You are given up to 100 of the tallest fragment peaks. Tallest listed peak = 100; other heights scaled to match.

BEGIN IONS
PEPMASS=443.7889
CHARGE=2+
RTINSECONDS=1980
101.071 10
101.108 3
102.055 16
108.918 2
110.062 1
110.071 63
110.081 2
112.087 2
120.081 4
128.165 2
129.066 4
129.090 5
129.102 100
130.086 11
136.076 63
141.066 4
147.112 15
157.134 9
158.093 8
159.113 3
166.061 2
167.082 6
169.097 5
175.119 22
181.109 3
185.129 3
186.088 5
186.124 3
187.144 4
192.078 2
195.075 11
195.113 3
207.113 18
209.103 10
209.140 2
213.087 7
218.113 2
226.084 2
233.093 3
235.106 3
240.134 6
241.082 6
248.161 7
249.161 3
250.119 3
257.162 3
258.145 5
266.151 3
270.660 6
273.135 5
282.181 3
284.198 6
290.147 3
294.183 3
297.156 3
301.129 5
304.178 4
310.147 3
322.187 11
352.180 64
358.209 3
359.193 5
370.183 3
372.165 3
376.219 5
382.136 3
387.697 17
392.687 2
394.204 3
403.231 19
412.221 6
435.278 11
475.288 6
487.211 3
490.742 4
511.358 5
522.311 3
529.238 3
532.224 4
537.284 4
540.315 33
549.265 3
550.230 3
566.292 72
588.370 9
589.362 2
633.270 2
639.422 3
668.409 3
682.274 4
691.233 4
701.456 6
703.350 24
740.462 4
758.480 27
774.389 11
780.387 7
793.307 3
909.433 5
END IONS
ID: KGILVQTK [90%]
PTMs: none; Bond coverage: 7 of 7; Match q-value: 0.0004; From protein: Histone H1.2 (H1-2, P15864); Observed mass: 885.563 Da; Cleavage: one end was not made by the enzyme; Residues the ladder does not order: none
Explained peaks:
mz,ion
101.071,imm Q
101.108,a1
129.102,y1-H2O
130.086,y1-NH3
147.112,y1
169.097,b2-NH3
186.124,b2
248.161,y2
282.181,b3-NH3
358.209,y3-H2O
359.193,y3-NH3
376.219,y3
435.278,prec-NH3 2+
475.288,y4
511.358,b5
588.370,y5
639.422,b6
701.456,y6
740.462,b7
758.480,y7

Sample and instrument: Sample origin: Mus musculus. Digested with trypsin. Fragment spectra were generated by HCD and measured on Orbitrap Exploris 480.